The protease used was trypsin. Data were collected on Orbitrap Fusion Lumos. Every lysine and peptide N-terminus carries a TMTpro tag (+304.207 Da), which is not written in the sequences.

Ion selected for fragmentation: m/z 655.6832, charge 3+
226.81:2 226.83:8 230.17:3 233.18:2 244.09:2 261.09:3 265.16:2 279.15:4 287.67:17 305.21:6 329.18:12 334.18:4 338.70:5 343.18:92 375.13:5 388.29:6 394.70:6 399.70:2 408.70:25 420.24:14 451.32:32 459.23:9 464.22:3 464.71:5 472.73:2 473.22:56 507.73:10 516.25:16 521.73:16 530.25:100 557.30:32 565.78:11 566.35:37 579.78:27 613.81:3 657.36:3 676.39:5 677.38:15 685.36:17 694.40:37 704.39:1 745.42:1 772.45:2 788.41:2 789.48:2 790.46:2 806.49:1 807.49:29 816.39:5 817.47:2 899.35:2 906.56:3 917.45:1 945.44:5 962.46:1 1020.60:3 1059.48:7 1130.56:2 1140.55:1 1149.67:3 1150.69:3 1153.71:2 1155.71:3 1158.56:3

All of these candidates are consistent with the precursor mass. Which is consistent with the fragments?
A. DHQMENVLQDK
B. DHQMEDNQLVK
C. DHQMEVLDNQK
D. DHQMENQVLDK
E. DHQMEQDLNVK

DHQMENVLQDK (A). Matched b and y ions stand at 19 for A, 11 for B, 11 for C, 15 for D and 11 for E.

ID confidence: secure
Assignments: [(451.32, "y1"), (566.35, "y2"), (694.40, "y3"), (807.49, "y4"), (906.56, "y5"), (1020.60, "y6"), (420.24, "b1"), (557.30, "b2"), (279.15, "b2^2"), (685.36, "b3"), (343.18, "b3^2"), (816.39, "b4"), (408.70, "b4^2"), (945.44, "b5"), (473.22, "b5^2"), (1059.48, "b6"), (530.25, "b6^2"), (1158.56, "b7"), (579.78, "b7^2"), (676.39, "y3-18"), (677.38, "y3-17"), (338.70, "y3-18^2"), (789.48, "y4-18"), (790.46, "y4-17"), (334.18, "b3-18^2"), (399.70, "b4-18^2"), (464.22, "b5-18^2"), (464.71, "b5-17^2"), (521.73, "b6-17^2"), (657.36, "a3"), (788.41, "a4"), (917.45, "a5"), (1130.56, "a7"), (244.09, "int. EN"), (261.09, "int. ME"), (375.13, "int. MEN"), (305.21, "tag ion")]